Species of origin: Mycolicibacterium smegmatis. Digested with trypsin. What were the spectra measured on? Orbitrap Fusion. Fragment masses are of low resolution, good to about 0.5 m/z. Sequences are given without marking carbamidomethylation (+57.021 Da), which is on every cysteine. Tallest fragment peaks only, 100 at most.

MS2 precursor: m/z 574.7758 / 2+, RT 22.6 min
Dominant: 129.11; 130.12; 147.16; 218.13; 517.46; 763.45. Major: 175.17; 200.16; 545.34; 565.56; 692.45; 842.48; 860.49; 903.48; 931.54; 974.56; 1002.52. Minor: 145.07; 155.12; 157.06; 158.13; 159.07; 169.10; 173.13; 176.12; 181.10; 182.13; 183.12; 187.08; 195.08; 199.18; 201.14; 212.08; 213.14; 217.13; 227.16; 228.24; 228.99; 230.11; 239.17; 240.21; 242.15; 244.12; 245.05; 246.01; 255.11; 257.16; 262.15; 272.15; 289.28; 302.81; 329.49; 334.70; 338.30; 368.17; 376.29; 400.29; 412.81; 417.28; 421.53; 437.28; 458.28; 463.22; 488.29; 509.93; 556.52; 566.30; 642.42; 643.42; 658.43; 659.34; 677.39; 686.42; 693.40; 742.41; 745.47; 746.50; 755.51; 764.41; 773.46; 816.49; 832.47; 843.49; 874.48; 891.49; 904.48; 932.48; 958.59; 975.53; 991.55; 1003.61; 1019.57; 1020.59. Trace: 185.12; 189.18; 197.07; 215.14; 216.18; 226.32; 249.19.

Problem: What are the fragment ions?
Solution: a2 at 159.07, b2-H2O at 169.10, y1 at 175.17, b2 at 187.08, a3 at 230.11, b3-H2O at 240.21, y2 at 289.28, b4-H2O at 368.17, y3-NH3 at 400.29, y3 at 417.28, y4 at 545.34, precursor-H2O²⁺ at 565.56, y5 at 692.45, y5 M+1 at 693.40, y6 at 763.45, y6 M+1 at 764.41, b8-H2O at 842.48, b8-H2O M+1 at 843.49, b8 at 860.49, y7-NH3 at 874.48, y7 at 891.49, b9 at 974.56, b9 M+1 at 975.53, y9 at 1019.57

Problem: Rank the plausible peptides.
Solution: EGAQAFQQNR
Estimated probability: 99%
Not ruled out: none

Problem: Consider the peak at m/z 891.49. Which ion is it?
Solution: The signal at m/z 891.49 is annotated y7: the last 7 residues (QAFQQNR), charge 1+.

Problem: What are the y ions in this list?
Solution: y1, y2, y3, y4, y5, y6, y7 and y9.